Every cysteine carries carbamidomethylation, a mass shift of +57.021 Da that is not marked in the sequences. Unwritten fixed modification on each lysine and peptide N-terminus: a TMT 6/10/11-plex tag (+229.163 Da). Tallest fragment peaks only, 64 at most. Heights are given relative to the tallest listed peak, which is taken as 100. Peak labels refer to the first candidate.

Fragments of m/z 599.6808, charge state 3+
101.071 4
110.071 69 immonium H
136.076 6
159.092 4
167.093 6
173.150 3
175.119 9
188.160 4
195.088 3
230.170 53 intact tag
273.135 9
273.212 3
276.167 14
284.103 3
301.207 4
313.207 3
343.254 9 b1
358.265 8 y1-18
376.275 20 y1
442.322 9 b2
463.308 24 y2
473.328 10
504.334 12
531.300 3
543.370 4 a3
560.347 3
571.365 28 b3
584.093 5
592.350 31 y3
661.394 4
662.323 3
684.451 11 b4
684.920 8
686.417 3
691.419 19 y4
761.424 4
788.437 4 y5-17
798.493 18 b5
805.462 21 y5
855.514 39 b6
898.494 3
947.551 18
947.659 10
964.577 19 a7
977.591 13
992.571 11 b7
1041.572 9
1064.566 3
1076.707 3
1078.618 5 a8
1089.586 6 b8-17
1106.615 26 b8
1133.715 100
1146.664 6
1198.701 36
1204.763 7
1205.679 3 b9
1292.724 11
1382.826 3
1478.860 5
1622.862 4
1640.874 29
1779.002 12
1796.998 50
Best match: LVEINGHNVESK, 99%
Chemical formula: C73[13C]8H135N19[15N]2O24
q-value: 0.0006
Protein match: Unconventional myosin-XVIIIa (MYO18A, Q92614)
Location: 276-287
Organism: Homo sapiens
Precursor neutral mass: 1796.021 Da
Order not shown by the fragments: none

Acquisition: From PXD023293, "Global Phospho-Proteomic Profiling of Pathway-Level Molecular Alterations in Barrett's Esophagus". Sample: Homo sapiens. Recorded for this sample: material: esophageal biopsy; multiplexed: Barrett's esophagus, paired adjacent normal and non-Barrett's control biopsies. The peptides come from proteins digested with trypsin. The spectra were recorded on Q Exactive HF-X. Charge deconvolution was applied to those fragments whose charge was readable.